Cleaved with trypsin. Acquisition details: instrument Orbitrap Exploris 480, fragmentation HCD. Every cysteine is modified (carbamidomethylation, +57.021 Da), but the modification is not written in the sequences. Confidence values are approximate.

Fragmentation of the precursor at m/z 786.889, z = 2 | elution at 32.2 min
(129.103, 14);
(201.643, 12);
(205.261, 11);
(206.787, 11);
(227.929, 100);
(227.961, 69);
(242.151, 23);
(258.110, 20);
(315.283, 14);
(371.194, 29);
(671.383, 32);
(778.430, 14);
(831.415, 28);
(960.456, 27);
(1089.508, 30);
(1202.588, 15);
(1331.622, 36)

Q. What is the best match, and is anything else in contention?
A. LQELEECPGIQTR
Conf.: confident, 99%
Alternatives: none close

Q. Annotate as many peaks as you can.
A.
- 671.383: y6
- 831.415: y7
- 960.456: y8
- 1089.508: y9
- 1202.588: y10
- 1331.622: y11
- 242.151: b2
- 371.194: b3
- 258.110: internal QE

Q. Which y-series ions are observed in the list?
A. y6, y7, y8, y9, y10 and y11.